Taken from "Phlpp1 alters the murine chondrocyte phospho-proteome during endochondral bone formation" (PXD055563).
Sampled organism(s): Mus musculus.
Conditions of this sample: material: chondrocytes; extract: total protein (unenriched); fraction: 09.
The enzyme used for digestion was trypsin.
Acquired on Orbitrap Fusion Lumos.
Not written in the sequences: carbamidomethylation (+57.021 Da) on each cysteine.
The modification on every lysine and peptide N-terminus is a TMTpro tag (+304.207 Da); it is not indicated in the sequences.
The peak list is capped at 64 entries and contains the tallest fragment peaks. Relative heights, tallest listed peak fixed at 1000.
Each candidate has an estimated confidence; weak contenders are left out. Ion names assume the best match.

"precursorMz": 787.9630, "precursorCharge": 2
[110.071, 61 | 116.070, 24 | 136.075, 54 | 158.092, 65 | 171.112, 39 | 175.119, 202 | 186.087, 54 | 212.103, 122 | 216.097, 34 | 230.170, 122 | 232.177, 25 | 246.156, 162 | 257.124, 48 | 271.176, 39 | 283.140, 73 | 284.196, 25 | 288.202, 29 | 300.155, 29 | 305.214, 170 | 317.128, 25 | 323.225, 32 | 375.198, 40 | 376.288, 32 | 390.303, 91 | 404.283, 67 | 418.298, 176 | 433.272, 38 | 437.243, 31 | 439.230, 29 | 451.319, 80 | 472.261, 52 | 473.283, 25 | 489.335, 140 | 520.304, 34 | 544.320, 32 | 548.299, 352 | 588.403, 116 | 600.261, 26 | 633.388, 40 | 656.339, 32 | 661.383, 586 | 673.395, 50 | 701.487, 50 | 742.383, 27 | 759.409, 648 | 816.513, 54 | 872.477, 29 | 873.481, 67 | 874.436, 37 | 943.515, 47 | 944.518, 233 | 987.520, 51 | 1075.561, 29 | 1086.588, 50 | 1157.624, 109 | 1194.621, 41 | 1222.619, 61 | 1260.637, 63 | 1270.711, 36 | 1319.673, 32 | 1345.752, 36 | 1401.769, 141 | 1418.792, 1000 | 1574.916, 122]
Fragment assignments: 175.119 -> y1 | 288.202 -> y2 | 473.283 -> y4 | 544.320 -> y5 | 759.409 -> y7 | 874.436 -> y8 | 987.520 -> y9 | 1086.588 -> y10 | 1157.624 -> y11 | 418.298 -> b1 | 489.335 -> b2 | 588.403 -> b3 | 701.487 -> b4 | 816.513 -> b5 | 158.092 -> y1-NH3 | 271.176 -> y2-NH3 | 742.383 -> y7-NH3 | 390.303 -> a1 | 1574.916 -> prec | 257.124 -> int(QAG) | 284.196 -> int(AVL) | 305.214 -> tag ion
Rank 1: LAVLDSQAGQIR (prob. 99%)
Mods: only the fixed ones | Calculated monoisotopic mass: 1573.9112 Da | Mass error: +0.1 ppm | Matched intensity: 36% | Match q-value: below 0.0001 | Source protein: Pleckstrin homology-like domain family B member 1 (Phldb1, Q6PDH0) | Taxon: Mus musculus